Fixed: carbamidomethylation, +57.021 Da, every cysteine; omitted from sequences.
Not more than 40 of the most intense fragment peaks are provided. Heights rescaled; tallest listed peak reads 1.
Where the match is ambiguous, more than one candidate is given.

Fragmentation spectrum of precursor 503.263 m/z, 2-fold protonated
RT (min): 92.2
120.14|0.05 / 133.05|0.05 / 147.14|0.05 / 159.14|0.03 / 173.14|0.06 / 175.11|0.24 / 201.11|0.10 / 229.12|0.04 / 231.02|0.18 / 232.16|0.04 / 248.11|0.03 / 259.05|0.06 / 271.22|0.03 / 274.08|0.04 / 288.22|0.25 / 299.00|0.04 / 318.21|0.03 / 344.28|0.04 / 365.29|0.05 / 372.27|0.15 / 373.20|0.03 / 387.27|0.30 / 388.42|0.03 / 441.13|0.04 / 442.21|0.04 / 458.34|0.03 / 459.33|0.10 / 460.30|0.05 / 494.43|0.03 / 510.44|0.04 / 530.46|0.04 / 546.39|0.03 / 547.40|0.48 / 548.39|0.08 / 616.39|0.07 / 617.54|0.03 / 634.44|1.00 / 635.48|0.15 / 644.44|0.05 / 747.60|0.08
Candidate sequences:
1) [-17.0265]-QFLSCVLR (confident)
Chemical formula: C45H72N12O12S
Intensity explained: 80%
Cleavages seen: 6 of 7
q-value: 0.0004
From protein: Phosphoenolpyruvate carboxylase (ppc, A0A1S1P929)
Protein positions: 335-342
Order not shown by the fragments: Q1-F2
Ion assignments:
120.14|0.05 = Imm-F / 133.05|0.05 = n/a / 147.14|0.05 = n/a / 159.14|0.03 = n/a / 173.14|0.06 = n/a / 175.11|0.24 = y1 / 201.11|0.10 = n/a / 229.12|0.04 = n/a / 231.02|0.18 = a2 / 232.16|0.04 = n/a / 248.11|0.03 = n/a / 259.05|0.06 = b2 / 271.22|0.03 = y2-17 / 274.08|0.04 = n/a / 288.22|0.25 = y2 / 299.00|0.04 = n/a / 318.21|0.03 = n/a / 344.28|0.04 = a3 / 365.29|0.05 = n/a / 372.27|0.15 = b3 / 373.20|0.03 = b3 isotope / 387.27|0.30 = y3 / 388.42|0.03 = y3 isotope / 441.13|0.04 = n/a / 442.21|0.04 = n/a / 458.34|0.03 = n/a / 459.33|0.10 = b4 / 460.30|0.05 = n/a / 494.43|0.03 = prec-18^2+ / 510.44|0.04 = n/a / 530.46|0.04 = n/a / 546.39|0.03 = n/a / 547.40|0.48 = y4 / 548.39|0.08 = y4 isotope / 616.39|0.07 = y5-18 / 617.54|0.03 = y5-18 isotope / 634.44|1.00 = y5 / 635.48|0.15 = y5 isotope / 644.44|0.05 = n/a / 747.60|0.08 = y6

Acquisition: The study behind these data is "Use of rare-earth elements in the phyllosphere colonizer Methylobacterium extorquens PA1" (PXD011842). Sample: Methylorubrum extorquens PA1. The sample: strain: PA1; material: bacterial cells. Digestion of the proteins employed trypsin. Run on Orbitrap Fusion, fragmented with HCD. Fragments were measured at unit resolution, so match them within 0.5 m/z.